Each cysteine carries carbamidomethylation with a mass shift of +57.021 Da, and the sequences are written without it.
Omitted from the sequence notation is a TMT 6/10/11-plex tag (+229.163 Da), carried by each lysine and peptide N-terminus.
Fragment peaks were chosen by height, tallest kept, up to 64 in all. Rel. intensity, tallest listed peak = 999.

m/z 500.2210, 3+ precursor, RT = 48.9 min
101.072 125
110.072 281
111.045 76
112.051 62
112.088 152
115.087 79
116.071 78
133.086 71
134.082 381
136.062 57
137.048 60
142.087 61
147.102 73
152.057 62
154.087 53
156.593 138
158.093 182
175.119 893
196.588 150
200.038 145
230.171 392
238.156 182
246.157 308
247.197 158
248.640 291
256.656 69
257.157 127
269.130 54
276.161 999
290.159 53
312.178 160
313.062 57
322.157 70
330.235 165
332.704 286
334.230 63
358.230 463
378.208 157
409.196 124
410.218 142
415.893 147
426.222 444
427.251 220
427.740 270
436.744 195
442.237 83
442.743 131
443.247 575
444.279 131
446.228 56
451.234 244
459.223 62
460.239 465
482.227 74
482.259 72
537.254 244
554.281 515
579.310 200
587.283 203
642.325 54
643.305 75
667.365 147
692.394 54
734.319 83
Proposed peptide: QCS[+79.9663]M[+15.9949]IQNHR
Estimated confidence: confident, 99%
Mods: phosphorylation on S3 and oxidation on M4 | Precursor mass error: -0.6 ppm | Intensity explained: 39% | Cleavages seen: 6 of 8 | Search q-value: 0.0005 | Protein match: Leucine-rich repeat transmembrane neuronal protein 2 (Lrrtm2, Q8BGA3) | Position in protein: 456-464 | Neutral mass: 1497.641 Da | Stretches of unproven order: C2-M4
Ions assigned:
101.072 125 Q immonium
110.072 281 H immonium
111.045 76 ?
112.051 62 ?
112.088 152 R-17 immonium
115.087 79 ?
116.071 78 ?
133.086 71 ?
134.082 381 ?
136.062 57 ?
137.048 60 ?
142.087 61 ?
147.102 73 ?
152.057 62 ?
154.087 53 ?
156.593 138 y2^2
158.093 182 y1-17
175.119 893 y1
196.588 150 ?
200.038 145 ?
230.171 392 cleaved tag
238.156 182 ?
246.157 308 ?
247.197 158 ?
248.640 291 ?
256.656 69 ?
257.157 127 ?
269.130 54 y4-17^2
276.161 999 ?
290.159 53 ?
312.178 160 y2
313.062 57 ?
322.157 70 ?
330.235 165 a1
332.704 286 ?
334.230 63 ?
358.230 463 b1
378.208 157 ?
409.196 124 y3-17
410.218 142 ?
415.893 147 ?
426.222 444 y3
427.251 220 ?
427.740 270 ?
436.744 195 ?
442.237 83 ?
442.743 131 ?
443.247 575 ?
444.279 131 ?
446.228 56 ?
451.234 244 ?
459.223 62 ?
460.239 465 ?
482.227 74 ?
482.259 72 ?
537.254 244 y4-17
554.281 515 y4
579.310 200 ?
587.283 203 b3-98
642.325 54 ?
643.305 75 ?
667.365 147 y5
692.394 54 ?
734.319 83 b4-98

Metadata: Biological source: Mus musculus. Conditions of this sample: method: TMT labelled, phosphopeptide enrichment, LC-MS/MS. The protease used was trypsin. Fragmentation type: HCD.